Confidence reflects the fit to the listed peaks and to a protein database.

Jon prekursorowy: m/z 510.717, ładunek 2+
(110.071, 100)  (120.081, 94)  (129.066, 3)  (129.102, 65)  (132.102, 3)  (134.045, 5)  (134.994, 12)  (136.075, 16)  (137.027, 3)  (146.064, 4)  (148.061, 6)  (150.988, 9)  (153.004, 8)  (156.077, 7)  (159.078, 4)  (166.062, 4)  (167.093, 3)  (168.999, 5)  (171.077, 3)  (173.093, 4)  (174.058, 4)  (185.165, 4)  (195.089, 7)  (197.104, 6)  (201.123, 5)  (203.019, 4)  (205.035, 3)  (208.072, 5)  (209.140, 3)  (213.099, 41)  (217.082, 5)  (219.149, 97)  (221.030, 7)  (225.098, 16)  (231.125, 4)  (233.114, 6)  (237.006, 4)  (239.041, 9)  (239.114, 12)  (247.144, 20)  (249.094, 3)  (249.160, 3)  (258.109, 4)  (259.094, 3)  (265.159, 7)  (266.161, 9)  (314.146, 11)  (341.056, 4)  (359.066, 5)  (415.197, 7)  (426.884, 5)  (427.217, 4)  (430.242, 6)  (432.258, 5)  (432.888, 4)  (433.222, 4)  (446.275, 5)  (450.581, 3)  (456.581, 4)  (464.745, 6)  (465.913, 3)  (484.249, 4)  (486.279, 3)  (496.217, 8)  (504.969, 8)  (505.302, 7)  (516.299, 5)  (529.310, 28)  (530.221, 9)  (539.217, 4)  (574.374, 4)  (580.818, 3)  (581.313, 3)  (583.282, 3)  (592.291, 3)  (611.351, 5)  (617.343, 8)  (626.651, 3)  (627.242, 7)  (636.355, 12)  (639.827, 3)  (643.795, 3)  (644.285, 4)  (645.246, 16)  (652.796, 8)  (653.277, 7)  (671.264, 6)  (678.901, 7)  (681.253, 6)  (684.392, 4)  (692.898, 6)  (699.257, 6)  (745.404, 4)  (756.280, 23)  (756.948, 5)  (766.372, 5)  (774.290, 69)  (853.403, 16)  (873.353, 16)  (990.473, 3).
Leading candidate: FVEDDTTHG
Confidence: 0.99
Close rivals: none close
Theoretical neutral mass: 1019.4196 Da
Backbone bonds with an ion: 7 of 8
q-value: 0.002
Taxon: Homo sapiens
Annotated peaks: y2 +HG = 213.099, y3 +T = 314.146, y4 +T = 415.197, y5 +D = 530.221, y6 +D = 645.246, y7 +E = 774.290, y8 +V = 873.353, b2 +FV = 247.144, y2-18 = 195.089, y6-18 = 627.242, y7-18 = 756.280, a2 = 219.149, DT internal = 217.082, TH internal = 239.114, imm. H = 110.071, imm. F = 120.081

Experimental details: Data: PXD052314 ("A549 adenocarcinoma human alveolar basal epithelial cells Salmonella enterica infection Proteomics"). The study's record names Escherichia coli and Homo sapiens. Experimental condition: strain: A549; material: cells. Sample preparation did not include digestion with a protease. Run on Orbitrap Exploris 480, fragmented with HCD.